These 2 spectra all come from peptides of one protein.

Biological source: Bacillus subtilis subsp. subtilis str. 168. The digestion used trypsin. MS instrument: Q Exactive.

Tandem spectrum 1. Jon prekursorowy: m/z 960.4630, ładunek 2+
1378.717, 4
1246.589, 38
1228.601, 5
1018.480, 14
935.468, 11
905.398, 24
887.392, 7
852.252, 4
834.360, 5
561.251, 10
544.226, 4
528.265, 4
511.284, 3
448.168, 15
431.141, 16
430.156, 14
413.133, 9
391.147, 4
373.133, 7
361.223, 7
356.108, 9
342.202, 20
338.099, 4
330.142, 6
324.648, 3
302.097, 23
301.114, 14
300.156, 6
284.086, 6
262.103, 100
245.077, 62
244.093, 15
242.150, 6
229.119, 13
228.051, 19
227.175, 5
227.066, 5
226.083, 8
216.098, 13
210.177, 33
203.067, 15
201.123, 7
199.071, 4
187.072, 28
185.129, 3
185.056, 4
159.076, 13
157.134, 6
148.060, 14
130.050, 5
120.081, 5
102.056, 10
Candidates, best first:
- ALGFGSDQEILDLIGENE (0.99)
Fragment matches:
y1 148.060
y2 262.103
y3 391.147
y4 448.168
y5 561.251
b2 185.129
b3 242.150
b9 905.398
b10 1018.480
b12 1246.589
y1-H2O 130.050
y2-H2O 244.093
y2-NH3 245.077
y3-H2O 373.133
y4-H2O 430.156
y4-NH3 431.141
y5-NH3 544.226
b9-H2O 887.392
a2 157.134
internal-GE-CO 159.076
internal-SD-H2O 185.056
internal-GE 187.072
internal-LD-CO 201.123
internal-SD 203.067
internal-IL 227.175
internal-LD 229.119
internal-IGE 300.156
internal-GEN 301.114
internal-ILD 342.202
immonium E 102.056
immonium F 120.081

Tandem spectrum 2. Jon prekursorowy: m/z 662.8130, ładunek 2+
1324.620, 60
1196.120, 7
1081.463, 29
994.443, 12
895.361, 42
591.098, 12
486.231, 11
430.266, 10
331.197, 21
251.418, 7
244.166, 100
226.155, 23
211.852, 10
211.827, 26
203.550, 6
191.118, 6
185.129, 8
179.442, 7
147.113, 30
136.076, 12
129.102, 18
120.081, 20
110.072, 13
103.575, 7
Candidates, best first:
- N(deam)RVDYMDVSPK (0.95)
Fragment matches:
y1 147.113
y2 244.166
y3 331.197
y4 430.266
b4 486.231
b7 895.361
b9 1081.463
y1-H2O 129.102
y2-H2O 226.155
parent 1324.620
immonium Y 136.076

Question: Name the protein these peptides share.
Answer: DNA-directed RNA polymerase subunit beta (rpoB, P37870).

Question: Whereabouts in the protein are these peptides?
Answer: ALGFGSDQEILDLIGENE (198-215), NRVDYMDVSPK (606-616).

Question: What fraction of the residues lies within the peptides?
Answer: 29 of its 1193 residues (2%).